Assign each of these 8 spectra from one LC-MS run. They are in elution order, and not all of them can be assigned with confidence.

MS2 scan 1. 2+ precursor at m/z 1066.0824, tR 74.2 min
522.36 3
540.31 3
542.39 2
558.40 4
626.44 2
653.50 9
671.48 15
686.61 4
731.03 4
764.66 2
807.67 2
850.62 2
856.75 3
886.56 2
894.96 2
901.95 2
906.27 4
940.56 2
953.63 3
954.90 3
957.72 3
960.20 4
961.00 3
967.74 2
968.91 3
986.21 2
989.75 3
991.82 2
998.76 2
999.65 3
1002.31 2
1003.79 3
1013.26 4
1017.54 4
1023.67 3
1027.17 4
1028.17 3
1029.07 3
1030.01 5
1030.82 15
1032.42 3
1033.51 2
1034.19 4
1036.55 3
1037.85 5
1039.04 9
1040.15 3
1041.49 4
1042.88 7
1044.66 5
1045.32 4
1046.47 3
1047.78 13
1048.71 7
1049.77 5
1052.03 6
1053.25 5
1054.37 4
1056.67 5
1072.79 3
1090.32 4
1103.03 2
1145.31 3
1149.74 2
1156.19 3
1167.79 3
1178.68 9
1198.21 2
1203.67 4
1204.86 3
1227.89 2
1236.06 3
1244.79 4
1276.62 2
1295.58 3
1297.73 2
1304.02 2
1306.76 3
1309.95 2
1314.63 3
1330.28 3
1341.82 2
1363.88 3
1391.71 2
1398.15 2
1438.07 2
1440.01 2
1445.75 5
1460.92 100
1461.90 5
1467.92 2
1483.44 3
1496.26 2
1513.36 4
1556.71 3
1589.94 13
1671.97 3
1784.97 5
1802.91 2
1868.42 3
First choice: VLTDLEPGQEYTVLLIAEK
Match confidence: confident
Next best: none found
Marked peaks: 542.39 = b(5), 653.50 = b(6)-H2O, 671.48 = b(6), 686.61 = y(6), 886.56 = y(8), 953.63 = b(9), 1178.68 = y(10), 1306.76 = y(11), 1363.88 = y(12), 1445.75 = b(13), 1460.92 = y(13), 1461.90 = y(13) isotope, 1589.94 = y(14), 1671.97 = b(15), 1784.97 = b(16)

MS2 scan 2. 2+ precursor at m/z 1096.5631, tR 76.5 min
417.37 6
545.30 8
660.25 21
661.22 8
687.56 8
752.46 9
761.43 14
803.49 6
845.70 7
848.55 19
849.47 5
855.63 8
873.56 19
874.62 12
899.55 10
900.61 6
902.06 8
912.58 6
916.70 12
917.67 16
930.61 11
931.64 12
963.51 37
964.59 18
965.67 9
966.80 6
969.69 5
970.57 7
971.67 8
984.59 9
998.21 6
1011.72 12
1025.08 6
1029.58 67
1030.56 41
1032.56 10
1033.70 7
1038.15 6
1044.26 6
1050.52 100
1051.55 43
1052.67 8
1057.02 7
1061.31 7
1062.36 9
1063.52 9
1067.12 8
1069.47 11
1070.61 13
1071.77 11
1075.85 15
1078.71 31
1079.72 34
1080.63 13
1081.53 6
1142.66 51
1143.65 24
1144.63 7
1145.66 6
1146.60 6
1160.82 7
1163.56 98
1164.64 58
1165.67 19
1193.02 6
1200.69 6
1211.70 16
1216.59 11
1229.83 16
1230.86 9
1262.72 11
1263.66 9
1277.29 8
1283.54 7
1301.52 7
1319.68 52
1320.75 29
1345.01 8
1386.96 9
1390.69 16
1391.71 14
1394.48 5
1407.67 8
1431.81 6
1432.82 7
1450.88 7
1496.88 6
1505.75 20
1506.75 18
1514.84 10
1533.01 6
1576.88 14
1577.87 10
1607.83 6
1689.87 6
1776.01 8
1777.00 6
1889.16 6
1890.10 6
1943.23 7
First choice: IFELLADAGVISDSTN[Deamidated]GALER
Match confidence: confident
Next best: none found
Marked peaks: 417.37 = y(3), 545.30 = y(5), 660.25 = y(6) or y(13) 2+, 687.56 = b(6), 761.43 = y(7), 848.55 = y(8), 849.47 = y(8) isotope, 855.63 = b(8)-H2O, 873.56 = b(8), 874.62 = b(8) isotope, 902.06 = y(18) 2+, 912.58 = b(9)-H2O, 930.61 = b(9), 963.51 = y(9), 964.59 = y(9) isotope, 1029.58 = b(10), 1030.56 = b(10) isotope, 1032.56 = y(10)-H2O, 1033.70 = y(10)-H2O isotope, 1050.52 = y(10), 1051.55 = y(10) isotope, 1142.66 = b(11), 1143.65 = b(11) isotope, 1146.60 = y(11)-NH3, 1163.56 = y(11), 1164.64 = y(11) isotope, 1211.70 = b(12)-H2O, 1229.83 = b(12), 1230.86 = b(12) isotope, 1262.72 = y(12), 1263.66 = y(12) isotope, 1319.68 = y(13), 1320.75 = y(13) isotope, 1390.69 = y(14), 1391.71 = y(14) isotope, 1431.81 = b(14), 1505.75 = y(15), 1506.75 = y(15) isotope, 1514.84 = b(15)-H2O, 1533.01 = b(15), 1576.88 = y(16), 1577.87 = y(16) isotope, 1689.87 = y(17), 1776.01 = b(18), 1777.00 = b(18) isotope, 1889.16 = b(19), 1890.10 = b(19) isotope

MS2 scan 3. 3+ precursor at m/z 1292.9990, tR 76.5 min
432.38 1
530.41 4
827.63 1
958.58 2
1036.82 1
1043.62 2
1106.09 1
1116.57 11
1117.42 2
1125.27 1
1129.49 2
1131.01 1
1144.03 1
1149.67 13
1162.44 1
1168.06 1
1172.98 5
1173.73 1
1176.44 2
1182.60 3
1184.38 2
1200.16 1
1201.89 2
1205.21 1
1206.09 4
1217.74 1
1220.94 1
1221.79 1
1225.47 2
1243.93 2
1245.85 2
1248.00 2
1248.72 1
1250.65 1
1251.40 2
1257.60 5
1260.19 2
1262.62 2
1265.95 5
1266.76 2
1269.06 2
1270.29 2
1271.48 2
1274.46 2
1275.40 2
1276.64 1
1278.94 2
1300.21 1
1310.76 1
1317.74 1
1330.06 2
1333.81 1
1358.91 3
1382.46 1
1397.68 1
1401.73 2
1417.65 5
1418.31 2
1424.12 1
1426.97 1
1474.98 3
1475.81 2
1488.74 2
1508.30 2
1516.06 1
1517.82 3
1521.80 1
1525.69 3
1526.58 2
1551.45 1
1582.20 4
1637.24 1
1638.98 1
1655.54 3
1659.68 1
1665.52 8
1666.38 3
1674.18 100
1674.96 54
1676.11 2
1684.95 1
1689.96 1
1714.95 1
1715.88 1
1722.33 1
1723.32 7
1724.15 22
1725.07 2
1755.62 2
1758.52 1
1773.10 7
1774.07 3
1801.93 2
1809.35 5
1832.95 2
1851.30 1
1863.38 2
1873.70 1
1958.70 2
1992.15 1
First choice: FLAVVPSLTDSSESVSGQRPNTSVEQ[Deamidated]GSGLLSTLVGEK
Match confidence: tentative
Next best: FLAVVPSLTDSSESVSGQRPN[Deamidated]TSVEQGSGLLSTLVGEK, doubtful; FLAVVPSLTDSSESVSGQ[Deamidated]RPNTSVEQGSGLLSTLVGEK, doubtful
Marked peaks (first sequence): 530.41 = b(5), 1116.57 = y(33) 3+, 1149.67 = y(34) 3+, 1172.98 = y(23) 2+, 1417.65 = y(28) 2+, 1517.82 = y(15), 1525.69 = y(30) 2+, 1582.20 = y(31) 2+, 1665.52 = y(33)-H2O 2+, 1674.18 = y(33) 2+, 1723.32 = b(34) 2+, 1724.15 = y(34) 2+, 1773.10 = b(35) 2+, 1809.35 = y(36) 2+

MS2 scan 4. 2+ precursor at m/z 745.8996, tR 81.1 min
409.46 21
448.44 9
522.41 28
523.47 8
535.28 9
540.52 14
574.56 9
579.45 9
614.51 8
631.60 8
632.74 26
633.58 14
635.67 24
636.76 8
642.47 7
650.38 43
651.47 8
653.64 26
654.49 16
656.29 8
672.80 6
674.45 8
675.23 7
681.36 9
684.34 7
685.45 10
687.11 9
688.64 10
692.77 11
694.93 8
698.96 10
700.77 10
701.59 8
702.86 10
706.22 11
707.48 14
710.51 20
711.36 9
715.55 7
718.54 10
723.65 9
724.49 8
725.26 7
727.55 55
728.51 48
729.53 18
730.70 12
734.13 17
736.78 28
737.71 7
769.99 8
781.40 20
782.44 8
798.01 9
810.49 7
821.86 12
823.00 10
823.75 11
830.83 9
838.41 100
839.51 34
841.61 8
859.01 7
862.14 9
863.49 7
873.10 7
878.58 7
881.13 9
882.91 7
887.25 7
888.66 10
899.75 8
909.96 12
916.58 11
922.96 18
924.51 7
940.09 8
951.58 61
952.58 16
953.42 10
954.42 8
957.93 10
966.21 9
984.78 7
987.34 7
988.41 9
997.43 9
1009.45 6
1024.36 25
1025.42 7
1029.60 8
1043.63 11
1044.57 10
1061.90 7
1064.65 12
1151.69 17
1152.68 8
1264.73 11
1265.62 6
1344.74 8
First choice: LLLSILGMN[Deamidated]SWDK
Match confidence: fairly confident
Next best: none found
Marked peaks: 409.46 = b(4)-H2O, 448.44 = y(3), 522.41 = b(5)-H2O, 535.28 = y(4), 540.52 = b(5), 650.38 = y(5), 651.47 = y(5) isotope, 653.64 = b(6), 710.51 = b(7), 711.36 = b(7) isotope, 781.40 = y(6), 782.44 = y(6) isotope, 838.41 = y(7), 839.51 = y(7) isotope, 841.61 = b(8), 951.58 = y(8), 952.58 = y(8) isotope, 1043.63 = b(10), 1064.65 = y(9), 1151.69 = y(10), 1152.68 = y(10) isotope, 1264.73 = y(11), 1265.62 = y(11) isotope, 1344.74 = b(12)

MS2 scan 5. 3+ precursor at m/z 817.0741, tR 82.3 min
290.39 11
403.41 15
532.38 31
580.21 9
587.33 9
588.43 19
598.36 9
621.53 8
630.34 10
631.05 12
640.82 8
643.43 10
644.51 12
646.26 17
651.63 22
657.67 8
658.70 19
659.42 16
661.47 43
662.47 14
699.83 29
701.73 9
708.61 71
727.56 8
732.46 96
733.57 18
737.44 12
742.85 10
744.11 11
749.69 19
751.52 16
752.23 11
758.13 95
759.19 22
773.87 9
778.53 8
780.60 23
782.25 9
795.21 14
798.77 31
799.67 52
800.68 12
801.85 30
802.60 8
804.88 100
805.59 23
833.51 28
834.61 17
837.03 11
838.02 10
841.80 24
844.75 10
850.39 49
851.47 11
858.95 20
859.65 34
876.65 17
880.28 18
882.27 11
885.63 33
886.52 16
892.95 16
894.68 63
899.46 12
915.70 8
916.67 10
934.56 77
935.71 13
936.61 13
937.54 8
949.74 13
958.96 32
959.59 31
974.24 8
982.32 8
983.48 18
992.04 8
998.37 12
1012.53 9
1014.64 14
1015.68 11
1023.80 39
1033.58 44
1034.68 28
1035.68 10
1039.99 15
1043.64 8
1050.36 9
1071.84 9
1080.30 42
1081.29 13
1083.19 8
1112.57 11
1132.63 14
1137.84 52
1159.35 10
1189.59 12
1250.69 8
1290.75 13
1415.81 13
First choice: SNHFFSLDPITGVVTTAEELDR as its M+1 isotope
Match confidence: fairly confident
Next best: SN[Deamidated]HFFSLDPITGVVTTAEELDR, doubtful
Marked peaks (first sequence): 290.39 = y(2), 403.41 = y(3), 532.38 = y(4), 621.53 = b(11)-H2O 2+, 630.34 = b(11) 2+, 643.43 = y(5)-H2O, 646.26 = y(12) 2+, 661.47 = y(5), 662.47 = y(5) isotope, 708.61 = b(13) 2+, 732.46 = y(6), 733.57 = y(6) isotope, 758.13 = b(14) 2+, 799.67 = b(15)-H2O 2+ or y(15)-H2O 2+, 833.51 = y(7) or b(7), 858.95 = b(16) 2+, 885.63 = b(17)-H2O 2+, 894.68 = b(17) 2+, 934.56 = y(8), 935.71 = y(8) isotope, 958.96 = b(18) 2+, 982.32 = y(18) 2+, 1023.80 = b(19) 2+, 1033.58 = y(9), 1034.68 = y(9) isotope, 1080.30 = b(20) 2+, 1132.63 = y(10), 1137.84 = b(21) 2+, 1290.75 = y(12), 1415.81 = b(13)

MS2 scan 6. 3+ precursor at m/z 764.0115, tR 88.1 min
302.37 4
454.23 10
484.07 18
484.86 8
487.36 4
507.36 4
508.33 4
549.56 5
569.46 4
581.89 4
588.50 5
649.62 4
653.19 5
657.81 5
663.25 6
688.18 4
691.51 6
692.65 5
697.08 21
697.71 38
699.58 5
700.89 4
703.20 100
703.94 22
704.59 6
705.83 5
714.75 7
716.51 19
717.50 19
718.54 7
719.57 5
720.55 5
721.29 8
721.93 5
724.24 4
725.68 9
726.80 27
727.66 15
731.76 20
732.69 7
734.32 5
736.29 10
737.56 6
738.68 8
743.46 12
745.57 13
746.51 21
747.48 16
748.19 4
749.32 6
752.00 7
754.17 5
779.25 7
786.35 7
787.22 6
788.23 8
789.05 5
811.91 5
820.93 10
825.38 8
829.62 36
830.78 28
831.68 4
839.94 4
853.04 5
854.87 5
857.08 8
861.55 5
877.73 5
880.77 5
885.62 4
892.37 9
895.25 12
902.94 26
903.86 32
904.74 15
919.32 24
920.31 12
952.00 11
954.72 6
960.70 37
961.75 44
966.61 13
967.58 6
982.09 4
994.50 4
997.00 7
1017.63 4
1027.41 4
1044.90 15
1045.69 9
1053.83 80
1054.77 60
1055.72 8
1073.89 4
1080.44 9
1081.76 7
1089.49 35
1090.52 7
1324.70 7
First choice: LAWDFSPEQLDHLFDC[Carbamidomethyl]FK + a sodium ion in place of a proton (+21.982 Da) (site open)
Match confidence: fairly confident
Next best: none found
Marked peaks: 454.23 = y(3), 484.07 = y(7) 2+, 508.33 = b(4), 716.51 = y(5), 717.50 = y(11)-H2O 2+, 726.80 = y(11) 2+ or y(17) 3+, 731.76 = b(12) 2+, 788.23 = b(13) 2+, 829.62 = y(6), 861.55 = b(14) 2+, 892.37 = y(14) 2+, 919.32 = b(15) 2+, 960.70 = y(15) 2+, 966.61 = y(7), 967.58 = y(7) isotope, 1053.83 = y(16) 2+, 1324.70 = b(11)

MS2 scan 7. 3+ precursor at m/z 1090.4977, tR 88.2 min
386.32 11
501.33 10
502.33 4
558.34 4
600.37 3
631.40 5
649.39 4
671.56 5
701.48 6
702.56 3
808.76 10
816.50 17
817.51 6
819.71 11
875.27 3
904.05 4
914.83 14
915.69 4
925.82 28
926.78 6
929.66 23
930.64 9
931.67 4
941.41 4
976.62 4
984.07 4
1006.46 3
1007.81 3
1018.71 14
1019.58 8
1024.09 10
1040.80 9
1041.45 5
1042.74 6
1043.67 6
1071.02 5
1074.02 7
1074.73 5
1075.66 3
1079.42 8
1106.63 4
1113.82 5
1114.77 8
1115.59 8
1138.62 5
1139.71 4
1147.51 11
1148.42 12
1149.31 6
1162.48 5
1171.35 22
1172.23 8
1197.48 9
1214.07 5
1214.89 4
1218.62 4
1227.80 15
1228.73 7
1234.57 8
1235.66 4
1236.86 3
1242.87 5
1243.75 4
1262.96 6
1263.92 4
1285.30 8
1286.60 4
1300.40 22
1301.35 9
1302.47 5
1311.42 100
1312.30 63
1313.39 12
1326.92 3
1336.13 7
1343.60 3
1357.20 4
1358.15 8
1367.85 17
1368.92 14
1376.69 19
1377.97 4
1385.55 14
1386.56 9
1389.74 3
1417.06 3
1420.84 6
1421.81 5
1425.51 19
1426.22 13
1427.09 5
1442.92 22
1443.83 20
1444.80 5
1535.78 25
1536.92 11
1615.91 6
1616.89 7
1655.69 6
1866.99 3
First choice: SLGYDLPMVEEGEPDPEFEAILDTVDPNR + a sodium ion in place of a proton (+21.982 Da) (site open)
Match confidence: fairly confident
Next best: none found
Marked peaks: 386.32 = y(3), 501.33 = y(4), 502.33 = y(4) isotope, 600.37 = y(5), 631.40 = b(6)-H2O, 649.39 = b(6), 701.48 = y(6), 702.56 = y(6) isotope, 808.76 = y(14) 2+, 816.50 = y(7), 817.51 = y(7) isotope, 914.83 = y(16) 2+, 929.66 = y(8), 930.64 = y(8) isotope, 976.62 = b(9), 1018.71 = y(18) 2+, 1042.74 = y(9), 1113.82 = y(10), 1114.77 = b(20) 2+, 1147.51 = y(20) 2+, 1171.35 = b(21) 2+, 1197.48 = y(21) 2+, 1227.80 = b(22) 2+, 1234.57 = b(11), 1235.66 = b(11) isotope, 1242.87 = y(11), 1243.75 = y(11) isotope, 1262.96 = y(22) 2+, 1285.30 = b(23) 2+, 1311.42 = y(23) 2+, 1367.85 = y(24) 2+, 1385.55 = b(25) 2+, 1389.74 = y(12), 1425.51 = y(25) 2+, 1442.92 = b(26) 2+ or b(13), 1615.91 = y(14)

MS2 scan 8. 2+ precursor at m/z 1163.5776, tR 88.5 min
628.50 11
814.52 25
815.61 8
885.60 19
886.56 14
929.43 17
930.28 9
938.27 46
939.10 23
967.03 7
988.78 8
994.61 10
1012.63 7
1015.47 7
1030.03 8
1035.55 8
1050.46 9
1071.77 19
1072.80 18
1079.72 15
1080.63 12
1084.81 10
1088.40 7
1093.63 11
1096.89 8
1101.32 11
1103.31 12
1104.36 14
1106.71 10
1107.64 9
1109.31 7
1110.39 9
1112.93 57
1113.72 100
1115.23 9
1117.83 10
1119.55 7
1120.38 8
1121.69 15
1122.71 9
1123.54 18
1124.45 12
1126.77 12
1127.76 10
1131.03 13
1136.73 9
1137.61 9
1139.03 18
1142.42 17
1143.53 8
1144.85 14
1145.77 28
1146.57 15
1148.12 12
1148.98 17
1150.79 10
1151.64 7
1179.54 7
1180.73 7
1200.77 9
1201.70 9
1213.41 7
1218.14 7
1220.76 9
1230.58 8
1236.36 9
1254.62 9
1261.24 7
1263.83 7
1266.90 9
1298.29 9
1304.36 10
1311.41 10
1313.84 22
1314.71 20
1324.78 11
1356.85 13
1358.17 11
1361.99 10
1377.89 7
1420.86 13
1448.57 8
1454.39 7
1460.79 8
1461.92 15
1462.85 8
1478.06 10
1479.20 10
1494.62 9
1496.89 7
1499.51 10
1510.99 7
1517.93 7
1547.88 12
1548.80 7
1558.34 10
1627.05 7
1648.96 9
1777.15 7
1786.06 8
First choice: YGETPETSFNQWAWNLILR as its M+1 isotope
Match confidence: confident
Next best: none found
Marked peaks: 628.50 = y(5), 814.52 = y(6), 815.61 = y(6) isotope, 885.60 = y(7), 938.27 = y(15) 2+, 988.78 = y(16) 2+, 1012.63 = b(9), 1071.77 = y(8), 1254.62 = b(11), 1313.84 = y(10), 1314.71 = y(10) isotope, 1460.79 = y(11), 1494.62 = b(13)-NH3, 1547.88 = y(12), 1548.80 = y(12) isotope, 1648.96 = y(13)

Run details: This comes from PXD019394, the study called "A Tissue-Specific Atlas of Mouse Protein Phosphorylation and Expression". organism=Mus musculus. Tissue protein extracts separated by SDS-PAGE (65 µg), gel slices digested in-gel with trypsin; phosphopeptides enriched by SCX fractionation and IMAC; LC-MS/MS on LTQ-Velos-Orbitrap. Conditions of this sample: run type: fraction series; material: brain; extract: whole proteome, in-gel tryptic digest; fraction: 2. For digestion, trypsin was used. Frag. method: CID. Fragment masses are of low resolution, good to about 0.5 m/z.